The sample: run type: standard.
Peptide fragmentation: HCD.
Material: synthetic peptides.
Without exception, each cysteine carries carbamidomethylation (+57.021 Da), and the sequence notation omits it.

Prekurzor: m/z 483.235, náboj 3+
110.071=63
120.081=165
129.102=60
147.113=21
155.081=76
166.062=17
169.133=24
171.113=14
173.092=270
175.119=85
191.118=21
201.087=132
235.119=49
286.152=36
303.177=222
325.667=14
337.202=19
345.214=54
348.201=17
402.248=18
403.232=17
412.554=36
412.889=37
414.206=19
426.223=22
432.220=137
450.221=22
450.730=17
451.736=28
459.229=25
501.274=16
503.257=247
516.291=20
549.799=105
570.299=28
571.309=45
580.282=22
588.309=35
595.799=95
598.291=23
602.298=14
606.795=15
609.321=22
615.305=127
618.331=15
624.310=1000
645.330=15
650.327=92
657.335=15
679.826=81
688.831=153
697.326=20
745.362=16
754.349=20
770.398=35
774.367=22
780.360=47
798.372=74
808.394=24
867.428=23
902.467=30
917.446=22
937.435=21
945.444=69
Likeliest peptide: AEGPREGTFAEQR (0.99)
PTMs: none
Chemical formula: C60H94N20O22
Calculated mass: 1446.6852 Da
Explained intensity: 74%
Residues whose order the peaks leave open: P4-R5
Annotated peaks: 175.119 y1 | 303.177 y2 | 432.220 y3 | 503.257 y4 | 650.327 y5 | 325.667 y5 2+ | 808.394 y7 | 937.435 y8 | 595.799 y10 2+ | 624.310 y11 2+ | 688.831 y12 2+ | 201.087 b2 | 697.326 b7 | 798.372 b8 | 945.444 b9 | 286.152 y2-NH3 | 414.206 y3-H2O | 615.305 y11-H2O 2+ | 679.826 y12-H2O 2+ | 780.360 b8-H2O | 173.092 a2 | 917.446 a9 | 155.081 internal GP | 120.081 Imm-F
Likely also present: LPHPVKEENVAGR/3 at m/z 482.60, with 348.201 b3 | 402.248 y4 | 516.291 y5 | 645.330 y6 | 902.467 y8